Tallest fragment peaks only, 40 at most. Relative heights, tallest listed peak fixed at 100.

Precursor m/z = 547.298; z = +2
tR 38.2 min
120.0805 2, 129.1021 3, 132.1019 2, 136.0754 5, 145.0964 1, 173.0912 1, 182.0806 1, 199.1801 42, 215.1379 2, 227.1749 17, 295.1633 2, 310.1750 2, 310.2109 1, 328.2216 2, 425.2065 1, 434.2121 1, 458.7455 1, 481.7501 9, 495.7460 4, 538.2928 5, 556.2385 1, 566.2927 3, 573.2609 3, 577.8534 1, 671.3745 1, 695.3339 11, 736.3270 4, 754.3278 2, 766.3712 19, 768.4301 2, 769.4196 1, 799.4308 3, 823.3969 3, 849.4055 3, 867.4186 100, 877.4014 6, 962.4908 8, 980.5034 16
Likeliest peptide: ILTAERDYL
Reliability: 99%
Lower-ranked matches: none
PTMs: none; Chemical formula: C49H80N12O16; Matched intensity: 87%; Precursor neutral mass: 1092.581 Da; Stretches of unproven order: R6-D7
What each peak is:
132.1019,y1
136.0754,imm Y
145.0964,int(TA-CO)
173.0912,int(TA)
199.1801,a2
215.1379,int(LT)
227.1749,b2
295.1633,y2
310.2109,b3-H2O
328.2216,b3
425.2065,y7-H2O++
434.2121,y7++
481.7501,b8++
538.2928,parent-H2O++
566.2927,y4
695.3339,y5
766.3712,y6
799.4308,b7
849.4055,y7-H2O
867.4186,y7
962.4908,b8
980.5034,y8

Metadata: The sample was obtained from Homo sapiens. Fragmentation was carried out by HCD.